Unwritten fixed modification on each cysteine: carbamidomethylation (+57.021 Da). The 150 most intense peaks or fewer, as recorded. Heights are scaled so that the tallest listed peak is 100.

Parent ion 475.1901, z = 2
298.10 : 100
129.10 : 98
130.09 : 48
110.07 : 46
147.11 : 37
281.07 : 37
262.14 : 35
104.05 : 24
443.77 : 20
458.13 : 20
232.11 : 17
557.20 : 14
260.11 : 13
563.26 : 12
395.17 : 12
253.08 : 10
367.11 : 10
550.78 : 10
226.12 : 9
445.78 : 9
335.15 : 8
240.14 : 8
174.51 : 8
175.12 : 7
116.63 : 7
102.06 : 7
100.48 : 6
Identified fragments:
| m/z | ion |
|---|---|
| 147.11 | y1 +K |
| 262.14 | y2 +D |
| 395.17 | y6++ |
| 298.10 | b2 +CH |
| 458.13 | b3 +C |
| 557.20 | b4 +V |
| 129.10 | y1-H2O |
| 130.09 | y1-NH3 |
| 232.11 | internal-CV-CO |
| 260.11 | internal-CV |
| 104.05 | imm. M |
| 110.07 | imm. H |
Ranked matches:
1. CHCVMDK | near certain, 99%
Mods: only the fixed ones
Mass error: +4.3 ppm
Bonds covered: 6 of 6
Protein match: ABC transporter ATP-binding protein (FUT82_05580, A0AAE6ISN8)
Residues: 298-304
Order taken from the database: none

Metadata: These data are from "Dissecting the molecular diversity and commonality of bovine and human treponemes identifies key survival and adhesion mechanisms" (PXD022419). Protease used: trypsin. The spectra were recorded on Q Exactive.